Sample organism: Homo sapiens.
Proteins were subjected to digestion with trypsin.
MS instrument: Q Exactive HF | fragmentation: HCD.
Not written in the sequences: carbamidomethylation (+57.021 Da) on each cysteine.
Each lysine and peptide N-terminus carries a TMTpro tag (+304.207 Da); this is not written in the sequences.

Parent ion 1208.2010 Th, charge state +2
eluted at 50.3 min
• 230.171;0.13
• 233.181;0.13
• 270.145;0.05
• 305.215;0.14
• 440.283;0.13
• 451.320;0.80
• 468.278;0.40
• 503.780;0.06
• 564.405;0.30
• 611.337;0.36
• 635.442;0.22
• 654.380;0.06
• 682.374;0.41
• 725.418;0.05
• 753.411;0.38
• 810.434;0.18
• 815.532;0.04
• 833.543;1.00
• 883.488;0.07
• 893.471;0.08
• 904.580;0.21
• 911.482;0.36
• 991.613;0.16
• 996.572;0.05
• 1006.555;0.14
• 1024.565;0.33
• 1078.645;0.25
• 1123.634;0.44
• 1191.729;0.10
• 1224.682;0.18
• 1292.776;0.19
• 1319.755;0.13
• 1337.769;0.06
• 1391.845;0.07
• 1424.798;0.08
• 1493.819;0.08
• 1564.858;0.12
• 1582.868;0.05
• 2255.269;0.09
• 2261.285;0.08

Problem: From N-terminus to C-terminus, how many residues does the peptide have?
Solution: A total of 18 residues.

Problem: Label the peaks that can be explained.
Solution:
int. APT: 270.145
whole tag: 305.215
a1: 440.283
y1: 451.320
b1: 468.278
y2: 564.405
b2: 611.337
y3: 635.442
a3: 654.380
b3: 682.374
a4: 725.418
b4: 753.411
b5: 810.434
y5-H2O: 815.532
y5: 833.543
a6: 883.488
b6-H2O: 893.471
y6: 904.580
b6: 911.482
y7: 991.613
a7: 996.572
b7-H2O: 1006.555
b7: 1024.565
y8: 1078.645
b8: 1123.634
y9: 1191.729
b9: 1224.682
y10: 1292.776
b10-H2O: 1319.755
b10: 1337.769
y11: 1391.845
b11: 1424.798
b12-H2O: 1493.819
b13-H2O: 1564.858
b13: 1582.868

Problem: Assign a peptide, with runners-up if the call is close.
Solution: YE[+14.0157]AAGTLVTLSSAPTAIK [90%]

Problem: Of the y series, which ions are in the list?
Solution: y1, y2, y3, y5, y6, y7, y8, y9, y10 and y11.

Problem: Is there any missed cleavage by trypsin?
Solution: Missed sites: 0.